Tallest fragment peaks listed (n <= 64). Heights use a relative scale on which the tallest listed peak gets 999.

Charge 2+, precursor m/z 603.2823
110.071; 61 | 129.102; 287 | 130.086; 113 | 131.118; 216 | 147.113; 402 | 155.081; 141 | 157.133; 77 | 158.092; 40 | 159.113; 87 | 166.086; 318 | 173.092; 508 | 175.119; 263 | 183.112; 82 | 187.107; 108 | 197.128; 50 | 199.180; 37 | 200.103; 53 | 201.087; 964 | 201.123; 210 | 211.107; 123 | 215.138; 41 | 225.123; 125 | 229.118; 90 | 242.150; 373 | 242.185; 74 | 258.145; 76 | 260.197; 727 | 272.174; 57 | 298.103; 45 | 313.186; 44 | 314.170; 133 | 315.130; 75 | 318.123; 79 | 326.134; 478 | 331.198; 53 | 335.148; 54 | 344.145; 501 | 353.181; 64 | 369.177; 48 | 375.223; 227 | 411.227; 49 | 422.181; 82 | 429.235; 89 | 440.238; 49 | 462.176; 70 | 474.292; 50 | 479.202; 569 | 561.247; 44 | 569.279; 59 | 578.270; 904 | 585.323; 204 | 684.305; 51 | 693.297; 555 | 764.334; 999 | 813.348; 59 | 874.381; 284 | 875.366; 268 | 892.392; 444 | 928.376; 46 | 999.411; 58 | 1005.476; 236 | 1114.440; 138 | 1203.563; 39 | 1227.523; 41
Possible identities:
1. AELQADVGSC[+57.0215]R - almost certain, 99%
Mods: carbamidomethylation on C10 | Monoisotopic mass: 1204.5506 Da | Share of listed intensity explained: 55% | Bond coverage: 9 of 10 | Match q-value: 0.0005 | Source protein: Structural maintenance of chromosomes protein (LOC118268960, A0A2H1WK95) | Measured neutral mass: 1204.550 Da
Ion assignments:
y1-NH3 158.092
a2 173.092
y1 175.119
QA internal 200.103
b2 201.087
LQ internal 242.150
LQA internal 313.186
b3 314.170
QAD internal 315.130
y2-NH3 318.123
y2 335.148
y3 422.181
y4-NH3 462.176
y4 479.202
y5-NH3 561.247
y5 578.270
y6 693.297
y7 764.334
y8-H2O 874.381
y8-NH3 875.366
y8 892.392
y9 1005.476

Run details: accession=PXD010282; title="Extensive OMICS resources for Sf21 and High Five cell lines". Species listed for the study: Spodoptera frugiperda and Trichoplusia ni. The proteins underwent trypsin digestion. Fragments with a clear isotope pattern were recalculated as singly charged ions.